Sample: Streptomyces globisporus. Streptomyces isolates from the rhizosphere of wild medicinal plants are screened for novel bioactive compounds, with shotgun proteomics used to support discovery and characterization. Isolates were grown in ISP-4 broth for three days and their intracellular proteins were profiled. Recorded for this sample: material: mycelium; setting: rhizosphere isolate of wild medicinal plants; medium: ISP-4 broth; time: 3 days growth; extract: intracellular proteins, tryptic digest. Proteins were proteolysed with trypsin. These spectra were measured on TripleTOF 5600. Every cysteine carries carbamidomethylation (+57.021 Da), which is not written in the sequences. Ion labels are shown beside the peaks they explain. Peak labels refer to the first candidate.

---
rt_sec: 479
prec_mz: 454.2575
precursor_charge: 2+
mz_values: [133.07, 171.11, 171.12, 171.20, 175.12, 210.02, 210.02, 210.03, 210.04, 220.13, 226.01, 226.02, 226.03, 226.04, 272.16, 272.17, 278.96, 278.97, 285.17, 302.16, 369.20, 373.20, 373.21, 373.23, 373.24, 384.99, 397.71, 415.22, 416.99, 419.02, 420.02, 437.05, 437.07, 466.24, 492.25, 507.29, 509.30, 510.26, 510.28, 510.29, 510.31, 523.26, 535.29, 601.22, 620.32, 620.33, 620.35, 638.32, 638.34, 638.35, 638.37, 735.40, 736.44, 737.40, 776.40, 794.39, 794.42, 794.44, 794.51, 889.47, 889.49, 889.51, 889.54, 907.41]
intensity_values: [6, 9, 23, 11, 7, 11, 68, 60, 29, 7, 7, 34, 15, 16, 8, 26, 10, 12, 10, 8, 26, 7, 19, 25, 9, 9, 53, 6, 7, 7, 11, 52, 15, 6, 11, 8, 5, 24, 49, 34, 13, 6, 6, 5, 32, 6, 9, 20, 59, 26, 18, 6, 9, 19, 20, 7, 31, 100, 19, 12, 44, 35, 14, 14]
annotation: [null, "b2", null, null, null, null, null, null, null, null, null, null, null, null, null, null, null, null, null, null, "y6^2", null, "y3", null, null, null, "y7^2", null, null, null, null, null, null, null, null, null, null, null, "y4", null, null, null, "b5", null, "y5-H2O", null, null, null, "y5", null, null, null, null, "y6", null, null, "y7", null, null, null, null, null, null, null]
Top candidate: IGVQHTPR, confident
Error: -3.4 ppm
Intensity explained: 23%
Cleavages seen: 5 of 7
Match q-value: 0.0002
Observed mass: 906.500 Da